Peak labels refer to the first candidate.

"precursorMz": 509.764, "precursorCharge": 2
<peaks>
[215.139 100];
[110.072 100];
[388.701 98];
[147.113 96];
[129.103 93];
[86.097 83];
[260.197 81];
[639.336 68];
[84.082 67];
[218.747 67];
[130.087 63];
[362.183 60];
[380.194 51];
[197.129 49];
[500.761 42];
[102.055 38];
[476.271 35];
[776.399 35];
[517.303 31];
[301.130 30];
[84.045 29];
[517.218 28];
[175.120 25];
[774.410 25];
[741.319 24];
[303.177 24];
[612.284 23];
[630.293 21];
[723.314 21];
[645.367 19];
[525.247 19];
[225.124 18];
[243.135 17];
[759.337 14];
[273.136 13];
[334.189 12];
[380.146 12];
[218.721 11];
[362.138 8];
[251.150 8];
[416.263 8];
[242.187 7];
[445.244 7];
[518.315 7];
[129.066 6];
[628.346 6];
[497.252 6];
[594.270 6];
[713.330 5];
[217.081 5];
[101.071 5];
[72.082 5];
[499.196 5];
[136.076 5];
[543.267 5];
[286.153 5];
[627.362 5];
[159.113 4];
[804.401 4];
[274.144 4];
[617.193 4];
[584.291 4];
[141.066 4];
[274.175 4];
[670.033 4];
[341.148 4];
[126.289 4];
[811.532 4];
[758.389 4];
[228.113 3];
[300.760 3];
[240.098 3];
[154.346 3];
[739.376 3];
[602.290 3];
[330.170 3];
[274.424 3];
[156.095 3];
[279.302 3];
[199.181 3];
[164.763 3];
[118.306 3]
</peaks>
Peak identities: y1 +K at 147.11, y2 +L at 260.20, y4 +SE at 476.27, y5 +Y at 639.34, y6 +H at 776.40, y6(2+) at 388.70, y7(2+) +L at 445.24, b2 +EL at 243.14, b3 +H at 380.19, b5 +YS at 630.29, b6 +E at 759.34, y1-18 at 129.10, y1-17 at 130.09, y2-18 at 242.19, y6-18 at 758.39, b2-18 at 225.12, b3-18 at 362.18, b4-18 at 525.25, b5-18 at 612.28, b6-18 at 741.32, a1 at 102.06, a2 at 215.14, prec-18(2+) at 500.76, internal-SE at 217.08, internal-LH at 251.15, internal-HY-28 at 273.14, internal-HY at 301.13, internal-SEL at 330.17, internal-YSE-18 at 362.14, internal-YSE at 380.15, E-18 immonium at 84.05, K-17 immonium at 84.08, L/I immonium at 86.10, H immonium at 110.07, Y immonium at 136.08
Leading candidate: ELHYSELK
Probability correct: 99%
Alternative assignments: -
Formula: C46H71N11O15 | Bond coverage: 7 of 7 | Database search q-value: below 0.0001 | Precursor neutral mass: 1017.513 Da | Residues whose order the peaks leave open: none

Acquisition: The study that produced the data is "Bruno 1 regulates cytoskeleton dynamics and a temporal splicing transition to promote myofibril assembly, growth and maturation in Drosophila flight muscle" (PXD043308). The sample under study is from Drosophila melanogaster. Conditions of this sample: material: flight muscle. The peptides come from proteins digested with trypsin. Peptides were fragmented with HCD and the spectra were recorded on Q Exactive HF.